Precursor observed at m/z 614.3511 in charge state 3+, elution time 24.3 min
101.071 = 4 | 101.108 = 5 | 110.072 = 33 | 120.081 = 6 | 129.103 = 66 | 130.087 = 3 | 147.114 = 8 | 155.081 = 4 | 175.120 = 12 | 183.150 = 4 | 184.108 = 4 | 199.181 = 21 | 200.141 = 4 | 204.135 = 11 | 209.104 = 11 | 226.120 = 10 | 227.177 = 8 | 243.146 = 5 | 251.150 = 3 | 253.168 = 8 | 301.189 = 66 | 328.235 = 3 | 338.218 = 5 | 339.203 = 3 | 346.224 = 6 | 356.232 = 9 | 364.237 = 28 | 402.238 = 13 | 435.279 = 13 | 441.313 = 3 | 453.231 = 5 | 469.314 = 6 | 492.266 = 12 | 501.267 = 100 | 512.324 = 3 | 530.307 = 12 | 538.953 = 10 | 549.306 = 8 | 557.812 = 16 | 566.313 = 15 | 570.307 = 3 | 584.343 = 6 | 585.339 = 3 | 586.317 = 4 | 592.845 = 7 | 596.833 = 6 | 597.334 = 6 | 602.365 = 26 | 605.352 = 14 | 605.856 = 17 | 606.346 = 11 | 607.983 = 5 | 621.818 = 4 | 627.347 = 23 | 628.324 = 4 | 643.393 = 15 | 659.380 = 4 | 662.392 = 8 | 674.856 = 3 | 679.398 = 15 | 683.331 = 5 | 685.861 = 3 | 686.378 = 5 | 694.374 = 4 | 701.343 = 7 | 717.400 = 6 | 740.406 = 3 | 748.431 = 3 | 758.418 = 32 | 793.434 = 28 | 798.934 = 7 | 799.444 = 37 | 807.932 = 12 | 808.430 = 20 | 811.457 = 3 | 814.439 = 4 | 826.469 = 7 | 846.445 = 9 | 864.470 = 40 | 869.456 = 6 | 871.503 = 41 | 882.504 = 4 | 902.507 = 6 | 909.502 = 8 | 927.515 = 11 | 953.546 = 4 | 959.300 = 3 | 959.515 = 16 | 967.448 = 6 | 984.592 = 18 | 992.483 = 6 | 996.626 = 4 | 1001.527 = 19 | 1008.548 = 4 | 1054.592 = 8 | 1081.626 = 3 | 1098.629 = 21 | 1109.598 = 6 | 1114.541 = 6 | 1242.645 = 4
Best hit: IIPFKHLDMSDLQRK
Confidence: 90%
Chemical formula: C83H137N23O22S
Calculated monoisotopic mass: 1840.0029 Da
Precursor error: +15.5 ppm
Explained intensity: 22%
Cleavages seen: 7 of 14
Source protein: 8-amino-7-oxononanoate synthase (DEACI_1361, A0A8S0W2I6)
Location: 150-164
Protein's organism: Acididesulfobacillus acetoxydans
Measured neutral mass: 1840.031 Da
Labelled peaks: 101.07 -> Q immonium; 101.11 -> K immonium; 110.07 -> H immonium; 120.08 -> F immonium; 129.10 -> y1-H2O; 130.09 -> y1-NH3; 147.11 -> y1; 199.18 -> a2; 227.18 -> b2; 538.95 -> y13³⁺; 621.82 -> y10²⁺; 659.38 -> y5; 685.86 -> y11²⁺; 798.93 -> y13-H2O²⁺; 807.93 -> y13²⁺; 808.43 -> y13²⁺+i; 864.47 -> y14²⁺; 992.48 -> y8; 1242.65 -> y10
Probably mixed in: KNIIDLGLNAR, charge 2, m/z 613.87; its peaks: 175.12 -> y1; 243.15 -> b2; 356.23 -> b3; 469.31 -> b4; 530.31 -> y5; 584.34 -> b5; 643.39 -> y6; 758.42 -> y7; 871.50 -> y8; 984.59 -> y9; 1098.63 -> y10

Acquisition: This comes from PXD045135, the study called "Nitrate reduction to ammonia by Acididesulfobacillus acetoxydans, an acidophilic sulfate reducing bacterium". Biological source: Acididesulfobacillus acetoxydans. The sample: strain: DSM 29876; material: cells; medium: anoxic basal medium with glycerol and yeast extract; time: mid-exponential phase; treatment: sulfate as electron acceptor (20 mM sulfate). Digestion enzyme: trypsin. Measured on Orbitrap Exploris 480 (HCD).